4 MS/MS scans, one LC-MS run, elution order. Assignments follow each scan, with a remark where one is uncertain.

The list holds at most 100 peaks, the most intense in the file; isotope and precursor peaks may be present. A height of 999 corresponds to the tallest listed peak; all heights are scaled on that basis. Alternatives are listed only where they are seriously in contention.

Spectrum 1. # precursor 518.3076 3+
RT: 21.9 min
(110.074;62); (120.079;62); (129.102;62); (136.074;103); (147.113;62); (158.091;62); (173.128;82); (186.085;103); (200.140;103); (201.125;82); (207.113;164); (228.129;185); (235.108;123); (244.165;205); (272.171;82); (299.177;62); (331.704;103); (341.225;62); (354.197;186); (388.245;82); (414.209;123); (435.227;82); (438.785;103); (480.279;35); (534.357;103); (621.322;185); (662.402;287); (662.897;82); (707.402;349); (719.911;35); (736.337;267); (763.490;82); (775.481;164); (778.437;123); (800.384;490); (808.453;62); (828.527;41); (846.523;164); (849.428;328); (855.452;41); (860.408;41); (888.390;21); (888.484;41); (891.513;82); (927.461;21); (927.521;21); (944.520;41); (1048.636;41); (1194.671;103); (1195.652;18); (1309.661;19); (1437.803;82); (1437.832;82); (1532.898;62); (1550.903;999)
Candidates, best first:
#1 HLGLLQLAPGAHLGR (60%)
Neutral mass: 1551.901 Da
Fragment annotation: 707.402 is y7 | 354.197 is y7^2 | 778.437 is y8 | 891.513 is y9 | 662.402 is b6 | 331.704 is b6^2 | 775.481 is b7 | 388.245 is b7^2 | 846.523 is b8 | 158.091 is y1-NH3 | 110.074 is imm(H)

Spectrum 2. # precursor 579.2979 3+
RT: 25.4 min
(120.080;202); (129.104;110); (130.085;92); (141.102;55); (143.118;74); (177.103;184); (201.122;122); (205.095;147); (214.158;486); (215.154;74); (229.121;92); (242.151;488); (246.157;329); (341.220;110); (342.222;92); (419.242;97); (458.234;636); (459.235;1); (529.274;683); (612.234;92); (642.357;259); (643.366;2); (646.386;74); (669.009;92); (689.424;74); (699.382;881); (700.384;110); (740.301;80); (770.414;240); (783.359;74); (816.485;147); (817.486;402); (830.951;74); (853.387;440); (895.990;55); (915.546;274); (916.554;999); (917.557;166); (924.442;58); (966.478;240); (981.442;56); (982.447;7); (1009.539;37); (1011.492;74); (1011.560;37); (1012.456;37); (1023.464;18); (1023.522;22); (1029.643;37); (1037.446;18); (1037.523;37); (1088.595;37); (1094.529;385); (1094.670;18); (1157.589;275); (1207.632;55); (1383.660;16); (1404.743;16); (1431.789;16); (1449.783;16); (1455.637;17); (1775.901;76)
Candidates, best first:
#1 IDDHMGIALAGLAPDAR (98%)
Neutral mass: 1734.872 Da
Order not shown by the fragments: I1-D2, D3-M5, G6-A8, P14-D15, A16-R17
Fragment annotation: 246.157 is y2 | 458.234 is y4 | 529.274 is y5 | 642.357 is y6 | 699.382 is y7 | 770.414 is y8 | 229.121 is b2 | 612.234 is b5 | 853.387 is b8 | 966.478 is b9 | 1037.523 is b10 | 1094.529 is b11 | 1207.632 is b12 | 201.122 is a2 | 242.151 is int GIA | 459.235 is y4 iso1 | 643.366 is y6 iso1 | 700.384 is y7 iso1

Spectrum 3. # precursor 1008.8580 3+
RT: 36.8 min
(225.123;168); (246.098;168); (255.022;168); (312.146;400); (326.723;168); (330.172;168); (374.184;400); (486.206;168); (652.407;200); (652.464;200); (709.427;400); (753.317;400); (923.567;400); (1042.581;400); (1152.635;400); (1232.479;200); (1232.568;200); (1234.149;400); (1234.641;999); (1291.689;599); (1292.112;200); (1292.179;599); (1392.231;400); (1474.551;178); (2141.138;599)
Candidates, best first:
#1 ELSLDYYGFTEADLDKQITLGPGILPR (90%)
Neutral mass: 3023.552 Da
Order not shown by the fragments: E1-S3, L4-D5, F9-I18, T19-L20, P22-R27
Fragment annotation: 652.407 is y6 | 709.427 is y7 | 923.567 is y9 | 1042.581 is y19^2 | 2141.138 is y20 | 1152.635 is y21^2 | 1234.149 is y22^2 | 330.172 is b3 | 225.123 is b2-H2O | 1234.641 is y22^2 iso1

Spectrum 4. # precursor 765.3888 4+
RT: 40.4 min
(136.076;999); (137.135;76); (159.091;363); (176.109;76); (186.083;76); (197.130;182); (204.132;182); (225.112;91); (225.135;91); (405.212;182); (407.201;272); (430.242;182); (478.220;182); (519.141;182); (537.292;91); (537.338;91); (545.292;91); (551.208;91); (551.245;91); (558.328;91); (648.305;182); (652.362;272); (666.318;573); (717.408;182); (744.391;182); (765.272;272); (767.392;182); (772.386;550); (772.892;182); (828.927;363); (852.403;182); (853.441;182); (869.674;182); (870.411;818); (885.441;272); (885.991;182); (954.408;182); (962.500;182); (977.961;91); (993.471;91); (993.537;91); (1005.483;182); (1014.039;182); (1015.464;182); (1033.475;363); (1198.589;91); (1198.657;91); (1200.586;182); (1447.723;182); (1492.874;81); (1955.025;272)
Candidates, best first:
#1 HNVDTVFGYAGGAILPVFDAIYNSDKFK (90%)
Neutral mass: 3057.526 Da
Order not shown by the fragments: H1-V6, G11-I14, P16-F18, D19-S24, D25-K28
Fragment annotation: 537.292 is y4 | 1200.586 is y10 | 772.386 is y13^2 | 828.927 is y14^2 | 1955.025 is y18 | 666.318 is b6 | 407.201 is b7^2 | 870.411 is b8 | 1033.475 is b9 | 648.305 is b6-H2O | 852.403 is b8-H2O | 1015.464 is b9-H2O | 1447.723 is b27-H2O^2 | 1005.483 is a9 | 197.130 is int PV | 405.212 is int TVFG | 136.076 is imm(Y) | 772.892 is y13^2 iso1

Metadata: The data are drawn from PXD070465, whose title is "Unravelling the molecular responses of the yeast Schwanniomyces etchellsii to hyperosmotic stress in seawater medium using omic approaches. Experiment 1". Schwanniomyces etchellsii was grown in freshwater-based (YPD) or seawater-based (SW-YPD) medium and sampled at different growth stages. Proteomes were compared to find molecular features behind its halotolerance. Cells lysed, protein cleaned on 1D SDS-PAGE gel, trypsin digestion; nanoLC C18, 45 min gradient, TripleTOF 6600plus in SWATH mode, spectral library from gel slices. Digestion was done with trypsin. Source instrument: TripleTOF 6600+.